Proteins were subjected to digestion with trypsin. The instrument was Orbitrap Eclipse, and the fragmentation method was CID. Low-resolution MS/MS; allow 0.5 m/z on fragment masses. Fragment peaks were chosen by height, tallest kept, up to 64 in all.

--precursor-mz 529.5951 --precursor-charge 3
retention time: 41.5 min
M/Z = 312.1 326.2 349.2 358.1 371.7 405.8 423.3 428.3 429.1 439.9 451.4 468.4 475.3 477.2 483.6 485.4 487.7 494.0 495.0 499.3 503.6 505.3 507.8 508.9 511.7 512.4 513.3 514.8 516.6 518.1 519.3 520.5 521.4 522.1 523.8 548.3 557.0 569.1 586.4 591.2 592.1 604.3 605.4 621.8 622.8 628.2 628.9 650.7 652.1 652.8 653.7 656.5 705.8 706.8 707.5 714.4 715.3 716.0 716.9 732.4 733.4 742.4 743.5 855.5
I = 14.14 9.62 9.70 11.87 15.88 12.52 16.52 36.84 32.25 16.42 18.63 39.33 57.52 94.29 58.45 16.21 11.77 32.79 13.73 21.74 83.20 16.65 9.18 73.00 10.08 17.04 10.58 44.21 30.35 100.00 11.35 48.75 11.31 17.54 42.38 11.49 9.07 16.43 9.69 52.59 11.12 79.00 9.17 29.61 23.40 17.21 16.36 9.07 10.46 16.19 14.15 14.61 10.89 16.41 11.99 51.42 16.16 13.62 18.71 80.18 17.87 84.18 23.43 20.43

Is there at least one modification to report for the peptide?
Yes, this peptide carries a TMTpro tag on the N-terminus and carbamidomethylation on C2.

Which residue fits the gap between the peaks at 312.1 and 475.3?
Taking the difference yields 163.2, in agreement with tyrosine (Y), residue mass 163.1.

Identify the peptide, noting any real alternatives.
(tmtpro)-YC(cam)NLQEYHR
Estimated confidence: very strong, 99%

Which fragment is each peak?
* 312.1 = y2
* 423.3 = y6^2+
* 428.3 = b4^2+
* 468.4 = b1
* 475.3 = y3
* 523.8 = precursor-H2O^3+
* 557.0 = b6^2+
* 604.3 = y4
* 605.4 = y4 iso1
* 714.4 = a3
* 732.4 = y5
* 733.4 = y5 iso1
* 742.4 = b3
* 743.5 = b3 iso1
* 855.5 = b4

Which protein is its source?
Interferon-induced protein with tetratricopeptide repeats 3 (Ifit3, Q64345), residues 365 to 373; the same sequence is also encoded elsewhere (other genes: 1).

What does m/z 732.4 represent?
m/z 732.4, ion y5, the last 5 residues (QEYHR), charge 1+.

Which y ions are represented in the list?
y2, y3, y4, y5 and y6.

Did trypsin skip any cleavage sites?
None present.